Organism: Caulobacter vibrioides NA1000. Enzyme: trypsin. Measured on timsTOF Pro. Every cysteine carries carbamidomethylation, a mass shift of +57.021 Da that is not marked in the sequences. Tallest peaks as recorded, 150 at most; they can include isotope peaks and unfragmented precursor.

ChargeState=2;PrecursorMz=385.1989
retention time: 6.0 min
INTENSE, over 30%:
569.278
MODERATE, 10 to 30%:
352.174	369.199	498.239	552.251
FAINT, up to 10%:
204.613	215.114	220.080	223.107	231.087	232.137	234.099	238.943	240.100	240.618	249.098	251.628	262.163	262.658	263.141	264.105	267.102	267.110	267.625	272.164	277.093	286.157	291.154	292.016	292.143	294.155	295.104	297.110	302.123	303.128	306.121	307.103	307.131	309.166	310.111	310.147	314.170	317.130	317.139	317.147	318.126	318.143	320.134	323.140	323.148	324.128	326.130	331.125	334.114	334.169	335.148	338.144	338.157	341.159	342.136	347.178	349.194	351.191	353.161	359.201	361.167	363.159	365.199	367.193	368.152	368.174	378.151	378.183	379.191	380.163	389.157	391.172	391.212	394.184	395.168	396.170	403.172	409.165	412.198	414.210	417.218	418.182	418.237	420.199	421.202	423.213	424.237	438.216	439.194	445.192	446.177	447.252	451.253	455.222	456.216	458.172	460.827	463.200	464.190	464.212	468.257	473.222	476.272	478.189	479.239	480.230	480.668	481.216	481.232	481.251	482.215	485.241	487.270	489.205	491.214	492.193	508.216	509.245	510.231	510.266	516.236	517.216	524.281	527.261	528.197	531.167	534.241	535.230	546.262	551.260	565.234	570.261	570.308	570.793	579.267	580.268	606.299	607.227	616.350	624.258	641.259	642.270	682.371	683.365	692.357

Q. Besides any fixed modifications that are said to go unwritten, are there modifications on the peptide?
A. None.

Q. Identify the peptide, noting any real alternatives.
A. SIAEHGR
Estimated confidence: 90%
Not ruled out: none found

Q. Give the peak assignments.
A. 232.137 is y2, 369.199 is y3, 498.239 is y4, 569.278 is y5, 682.371 is y6, 272.164 is b3, 215.114 is y2-17, 351.191 is y3-18, 352.174 is y3-17, 480.230 is y4-18, 481.216 is y4-17, 240.618 is y4-18^2, 551.260 is y5-18, 552.251 is y5-17, 249.098 is int EH-18, 267.110 is int EH, 306.121 is int EHG-18, 314.170 is int IAE, 320.134 is int AEH-18, 324.128 is int EHG, 338.144 is int AEH, 395.168 is int AEHG, 396.170 is int AEHG isotope, 481.232 is y4-18 isotope, 482.215 is y4-17 isotope

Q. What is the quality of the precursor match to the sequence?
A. Theory gives m/z 385.2012; the error is then -6.0 ppm.

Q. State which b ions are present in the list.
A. b3.

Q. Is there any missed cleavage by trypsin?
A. Count: 0.